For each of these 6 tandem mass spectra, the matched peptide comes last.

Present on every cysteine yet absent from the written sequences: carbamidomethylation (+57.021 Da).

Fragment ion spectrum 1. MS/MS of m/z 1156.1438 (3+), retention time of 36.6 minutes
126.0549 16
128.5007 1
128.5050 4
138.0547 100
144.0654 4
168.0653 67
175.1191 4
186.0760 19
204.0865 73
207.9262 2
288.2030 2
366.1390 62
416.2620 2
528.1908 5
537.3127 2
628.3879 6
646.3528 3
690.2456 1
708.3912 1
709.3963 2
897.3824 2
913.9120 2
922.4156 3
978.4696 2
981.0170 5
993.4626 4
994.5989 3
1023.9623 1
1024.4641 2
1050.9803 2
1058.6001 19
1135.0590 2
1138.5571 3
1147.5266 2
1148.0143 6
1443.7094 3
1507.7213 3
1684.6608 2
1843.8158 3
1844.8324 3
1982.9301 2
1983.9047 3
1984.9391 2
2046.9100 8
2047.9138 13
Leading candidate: GTFTDCALAN[Glycan:HexNAc4Hex5]M[Oxidation]TEQIR
Confidence in the match: 90%
PTMs: an N-glycan of composition HexNAc4Hex5 on N10 and oxidation on M11 | Precursor error: +1.1 ppm | Intensity explained: 78%
Identified fragments: 138.0547 (HexNAc fragment), 144.0654 (HexNAc fragment), 168.0653 (HexNAc-2H2O), 175.1191 (y_1), 186.0760 (HexNAc-H2O), 204.0865 (HexNAc), 288.2030 (y_2), 366.1390 (HexHexNAc), 416.2620 (y_3), 528.1908 (Hex2HexNAc), 646.3528 (y_5), 922.4156 (Y0++), 978.4696 (y_8), 1023.9623 (Y1++), 1024.4641 (Y1++ isotope), 2046.9100 (Y1), 2047.9138 (Y1 isotope)

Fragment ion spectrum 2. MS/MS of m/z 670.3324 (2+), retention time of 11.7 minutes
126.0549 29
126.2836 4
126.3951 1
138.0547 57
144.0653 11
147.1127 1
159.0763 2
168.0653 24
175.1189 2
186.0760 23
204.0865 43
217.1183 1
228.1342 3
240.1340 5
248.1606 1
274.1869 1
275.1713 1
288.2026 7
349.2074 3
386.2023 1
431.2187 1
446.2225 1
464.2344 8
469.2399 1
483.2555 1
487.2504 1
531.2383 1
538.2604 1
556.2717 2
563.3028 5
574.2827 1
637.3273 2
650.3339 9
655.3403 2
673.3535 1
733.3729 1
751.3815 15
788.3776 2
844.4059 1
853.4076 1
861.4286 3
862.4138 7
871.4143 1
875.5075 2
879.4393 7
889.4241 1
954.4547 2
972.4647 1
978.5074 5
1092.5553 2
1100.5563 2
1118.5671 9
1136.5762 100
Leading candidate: GTVQTSVDTTK, carrying O-linked sugar of composition HexNAc1 (+203.079 Da) at an undetermined site
Confidence in the match: 90%
Identified fragments: 138.0547 (HexNAc fragment), 144.0653 (HexNAc fragment), 147.1127 (y_1), 159.0763 (b_2), 168.0653 (HexNAc-2H2O), 186.0760 (HexNAc-H2O), 204.0865 (HexNAc), 228.1342 (VQ internal), 240.1340 (b_3-H2O), 248.1606 (y_2), 349.2074 (y_3), 386.2023 (b_4), 431.2187 (y_8-H2O++), 446.2225 (y_4-H2O), 464.2344 (y_4), 469.2399 (b_5-H2O), 487.2504 (b_5), 556.2717 (b_6-H2O), 563.3028 (y_5), 574.2827 (b_6), 650.3339 (y_6), 655.3403 (b_7-H2O), 673.3535 (b_7), 733.3729 (y_7-H2O), 751.3815 (y_7), 788.3776 (b_8), 861.4286 (y_8-H2O), 862.4138 (y_8-NH3), 871.4143 (b_9-H2O), 879.4393 (y_8), 889.4241 (b_9), 972.4647 (b_10-H2O), 978.5074 (y_9), 1136.5762 (Y0)

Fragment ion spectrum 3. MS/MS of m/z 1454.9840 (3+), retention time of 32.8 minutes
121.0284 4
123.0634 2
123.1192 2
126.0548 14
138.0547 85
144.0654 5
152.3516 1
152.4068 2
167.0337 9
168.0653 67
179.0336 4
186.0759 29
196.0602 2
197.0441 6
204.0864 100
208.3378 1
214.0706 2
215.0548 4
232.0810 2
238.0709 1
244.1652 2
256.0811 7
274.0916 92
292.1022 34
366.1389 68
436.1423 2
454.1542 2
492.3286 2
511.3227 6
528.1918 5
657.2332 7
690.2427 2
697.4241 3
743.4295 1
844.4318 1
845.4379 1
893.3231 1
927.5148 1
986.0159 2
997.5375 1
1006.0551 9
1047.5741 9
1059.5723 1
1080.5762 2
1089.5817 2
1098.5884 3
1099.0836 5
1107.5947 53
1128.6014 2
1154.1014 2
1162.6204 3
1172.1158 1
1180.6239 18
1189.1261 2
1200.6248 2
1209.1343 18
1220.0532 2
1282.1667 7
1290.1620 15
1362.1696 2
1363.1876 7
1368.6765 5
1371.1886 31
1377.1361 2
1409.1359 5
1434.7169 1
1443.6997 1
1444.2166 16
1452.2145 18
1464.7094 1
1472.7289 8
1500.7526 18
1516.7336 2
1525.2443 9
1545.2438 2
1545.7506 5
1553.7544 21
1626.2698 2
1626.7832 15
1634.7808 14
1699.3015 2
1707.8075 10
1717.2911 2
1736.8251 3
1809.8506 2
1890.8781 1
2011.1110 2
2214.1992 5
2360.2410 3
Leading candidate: KLHINHNN[Glycan:HexNAc4Hex5Fuc1NeuAc2]LTESVGPLPK picked at isotope +1
Confidence in the match: 90%
PTMs: an N-glycan of composition HexNAc4Hex5Fuc1NeuAc2 on N8 | Intensity explained: 72%
Identified fragments: 138.0547 (HexNAc fragment), 144.0654 (HexNAc fragment), 168.0653 (HexNAc-2H2O), 186.0759 (HexNAc-H2O), 204.0864 (HexNAc), 244.1652 (y_2), 274.0916 (NeuAc-H2O), 292.1022 (NeuAc), 366.1389 (HexHexNAc), 492.3286 (b_4), 511.3227 (y_5), 528.1918 (Hex2HexNAc), 657.2332 (HexHexNAcNeuAc), 697.4241 (y_7), 743.4295 (b_6), 927.5148 (y_9), 1006.0551 (Y0++), 1107.5947 (Y1++), 1180.6239 (Y1+Fuc++), 1209.1343 (Y2++), 1282.1667 (Y2+Fuc++), 1290.1620 (Y3++), 1371.1886 (Y4++), 1452.2145 (Y5++), 2011.1110 (Y0), 2214.1992 (Y1), 2360.2410 (Y1+Fuc)

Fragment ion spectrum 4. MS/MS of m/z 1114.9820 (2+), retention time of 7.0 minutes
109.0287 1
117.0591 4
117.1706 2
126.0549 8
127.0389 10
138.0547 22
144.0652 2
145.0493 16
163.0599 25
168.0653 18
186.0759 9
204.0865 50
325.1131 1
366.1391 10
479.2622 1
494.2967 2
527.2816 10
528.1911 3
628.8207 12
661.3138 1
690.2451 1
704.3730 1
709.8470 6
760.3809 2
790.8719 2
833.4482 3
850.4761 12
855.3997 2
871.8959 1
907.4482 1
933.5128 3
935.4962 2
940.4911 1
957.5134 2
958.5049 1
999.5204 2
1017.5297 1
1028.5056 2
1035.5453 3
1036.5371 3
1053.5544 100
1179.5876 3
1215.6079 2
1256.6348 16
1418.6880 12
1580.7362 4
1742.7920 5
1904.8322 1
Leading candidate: NN[Glycan:HexNAc2Hex6]KTVFK
Confidence in the match: 90%
PTMs: an N-glycan of composition HexNAc2Hex6 on N2 | Precursor error: +1.3 ppm | Intensity explained: 73%
Identified fragments: 138.0547 (HexNAc fragment), 144.0652 (HexNAc fragment), 168.0653 (HexNAc-2H2O), 186.0759 (HexNAc-H2O), 204.0865 (HexNAc), 366.1391 (HexHexNAc), 494.2967 (y_4), 527.2816 (Y1++), 528.1911 (Hex2HexNAc), 628.8207 (Y2++), 704.3730 (b_6), 709.8470 (Y3++), 790.8719 (Y4++), 850.4761 (Y0), 871.8959 (Y5++), 1053.5544 (Y1), 1256.6348 (Y2), 1418.6880 (Y3), 1580.7362 (Y4), 1742.7920 (Y5)

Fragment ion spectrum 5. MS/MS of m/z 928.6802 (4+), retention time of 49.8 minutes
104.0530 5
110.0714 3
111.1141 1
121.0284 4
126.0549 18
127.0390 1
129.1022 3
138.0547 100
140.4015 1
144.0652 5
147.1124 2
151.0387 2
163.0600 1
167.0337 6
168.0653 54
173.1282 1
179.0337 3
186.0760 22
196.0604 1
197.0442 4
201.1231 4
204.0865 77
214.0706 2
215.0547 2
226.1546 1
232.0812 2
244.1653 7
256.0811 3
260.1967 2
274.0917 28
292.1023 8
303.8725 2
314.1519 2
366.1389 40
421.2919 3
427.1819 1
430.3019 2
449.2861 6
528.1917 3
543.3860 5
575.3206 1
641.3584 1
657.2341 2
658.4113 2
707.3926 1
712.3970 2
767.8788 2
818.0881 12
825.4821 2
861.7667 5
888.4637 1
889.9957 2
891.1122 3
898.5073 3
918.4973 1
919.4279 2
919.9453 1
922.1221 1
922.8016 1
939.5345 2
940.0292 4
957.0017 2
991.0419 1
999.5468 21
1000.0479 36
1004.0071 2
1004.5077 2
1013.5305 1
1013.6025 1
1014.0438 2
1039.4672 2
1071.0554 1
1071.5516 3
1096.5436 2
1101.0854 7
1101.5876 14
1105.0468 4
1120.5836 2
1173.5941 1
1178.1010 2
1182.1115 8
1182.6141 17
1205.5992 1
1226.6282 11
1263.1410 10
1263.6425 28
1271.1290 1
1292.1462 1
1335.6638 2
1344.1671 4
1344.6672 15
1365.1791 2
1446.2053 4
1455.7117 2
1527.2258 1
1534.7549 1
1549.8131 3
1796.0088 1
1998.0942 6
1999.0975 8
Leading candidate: VVLHPNYSQVDIGLIK with an N-glycan of about 1915 Da, composition not settled, taking the precursor as the M+2 isotope peak
Confidence in the match: 90%
Identified fragments: 110.0714 (immonium H), 129.1022 (y_1-H2O), 138.0547 (HexNAc fragment), 144.0652 (HexNAc fragment), 147.1124 (y_1), 168.0653 (HexNAc-2H2O), 186.0760 (HexNAc-H2O), 204.0865 (HexNAc), 260.1967 (y_2), 366.1389 (HexHexNAc), 421.2919 (a_4), 430.3019 (y_4), 449.2861 (b_4), 528.1917 (Hex2HexNAc), 543.3860 (y_5), 658.4113 (y_6), 999.5468 (Y1++), 1000.0479 (Y1++ isotope), 1101.0854 (Y2++), 1101.5876 (Y2++ isotope), 1120.5836 (b_10-NH3), 1182.1115 (Y3++), 1182.6141 (Y3++ isotope), 1263.1410 (Y4++), 1263.6425 (Y4++ isotope), 1344.1671 (Y5++), 1998.0942 (Y1), 1999.0975 (Y1 isotope)

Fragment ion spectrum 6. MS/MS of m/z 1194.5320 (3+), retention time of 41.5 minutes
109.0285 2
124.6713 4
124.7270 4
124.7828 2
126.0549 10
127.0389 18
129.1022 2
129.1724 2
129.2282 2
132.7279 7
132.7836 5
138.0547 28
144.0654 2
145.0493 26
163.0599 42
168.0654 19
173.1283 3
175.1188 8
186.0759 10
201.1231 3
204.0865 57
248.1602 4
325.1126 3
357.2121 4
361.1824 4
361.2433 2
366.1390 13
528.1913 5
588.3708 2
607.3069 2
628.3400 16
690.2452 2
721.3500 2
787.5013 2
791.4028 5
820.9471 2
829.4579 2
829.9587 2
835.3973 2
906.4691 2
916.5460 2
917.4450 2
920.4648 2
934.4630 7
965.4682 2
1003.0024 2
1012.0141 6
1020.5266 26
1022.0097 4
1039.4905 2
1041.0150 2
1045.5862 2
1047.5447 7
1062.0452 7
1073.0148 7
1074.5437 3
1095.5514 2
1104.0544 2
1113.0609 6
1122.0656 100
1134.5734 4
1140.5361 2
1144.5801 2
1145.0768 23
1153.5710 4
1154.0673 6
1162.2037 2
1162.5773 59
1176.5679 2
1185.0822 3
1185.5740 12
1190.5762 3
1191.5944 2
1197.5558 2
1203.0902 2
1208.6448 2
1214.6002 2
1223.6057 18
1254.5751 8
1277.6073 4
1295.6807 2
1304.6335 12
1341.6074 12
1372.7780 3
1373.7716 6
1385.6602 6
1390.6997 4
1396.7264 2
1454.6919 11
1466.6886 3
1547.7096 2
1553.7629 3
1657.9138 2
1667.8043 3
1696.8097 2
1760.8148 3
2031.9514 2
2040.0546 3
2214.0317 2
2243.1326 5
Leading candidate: TVLEN[Glycan:HexNAc2Hex7]STSYEEAKNLLTK picked at isotope +1
Confidence in the match: 90%
PTMs: an N-glycan of composition HexNAc2Hex7 on N5 | Intensity explained: 43%
Identified fragments: 129.1022 (y_1-H2O), 138.0547 (HexNAc fragment), 144.0654 (HexNAc fragment), 168.0654 (HexNAc-2H2O), 173.1283 (a_2), 186.0759 (HexNAc-H2O), 201.1231 (b_2), 204.0865 (HexNAc), 248.1602 (y_2), 361.2433 (y_3), 366.1390 (HexHexNAc), 528.1913 (Hex2HexNAc), 588.3708 (y_5), 787.5013 (y_7), 916.5460 (y_8), 920.4648 (y_16++), 1020.5266 (Y0++), 1045.5862 (y_9), 1122.0656 (Y1++), 1208.6448 (y_10), 1223.6057 (Y2++), 1295.6807 (y_11), 1304.6335 (Y3++), 1385.6602 (Y4++), 1396.7264 (y_12), 1466.6886 (Y5++), 2040.0546 (Y0), 2243.1326 (Y1)

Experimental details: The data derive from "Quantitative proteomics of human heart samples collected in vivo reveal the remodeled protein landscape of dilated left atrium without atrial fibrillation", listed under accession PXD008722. The origin of the sample is Homo sapiens. The protease here was trypsin. Mass spectrometer: Q Exactive. Fragmentation method: HCD.